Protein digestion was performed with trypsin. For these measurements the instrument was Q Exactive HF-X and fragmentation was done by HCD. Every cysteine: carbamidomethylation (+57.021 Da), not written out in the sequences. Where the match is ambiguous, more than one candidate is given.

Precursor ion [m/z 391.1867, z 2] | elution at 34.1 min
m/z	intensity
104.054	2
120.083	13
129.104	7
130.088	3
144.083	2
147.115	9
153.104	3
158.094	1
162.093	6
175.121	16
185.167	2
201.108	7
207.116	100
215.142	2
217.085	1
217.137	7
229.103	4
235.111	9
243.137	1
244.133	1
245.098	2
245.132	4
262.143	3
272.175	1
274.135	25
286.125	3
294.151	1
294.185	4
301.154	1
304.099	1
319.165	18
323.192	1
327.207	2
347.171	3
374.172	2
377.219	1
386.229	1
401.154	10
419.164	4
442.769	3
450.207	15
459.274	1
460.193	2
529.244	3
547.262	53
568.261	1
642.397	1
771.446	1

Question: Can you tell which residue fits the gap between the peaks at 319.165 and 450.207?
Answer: The separation is 131.042, consistent with methionine (M) at residue mass 131.040.

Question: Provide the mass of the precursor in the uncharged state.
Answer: 780.359 Da. Working: subtract the proton mass 1.00728 from the m/z, then multiply by 2.

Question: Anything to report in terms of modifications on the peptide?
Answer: No, nothing to report.

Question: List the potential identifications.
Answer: SFPMGDK
How sure: 0.99

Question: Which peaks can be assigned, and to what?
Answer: {"104.054": "immonium M", "120.083": "immonium F", "129.104": "y1-H2O", "130.088": "y1-NH3", "147.115": "y1", "201.108": "internal PM-CO", "207.116": "a2", "217.137": "internal FP-CO", "229.103": "internal PM", "235.111": "b2", "244.133": "y2-H2O", "245.132": "internal FP", "262.143": "y2", "274.135": "y5^2+", "286.125": "internal PMG", "301.154": "y3-H2O", "304.099": "internal MGD", "319.165": "y3", "401.154": "internal PMGD", "450.207": "y4", "547.262": "y5"}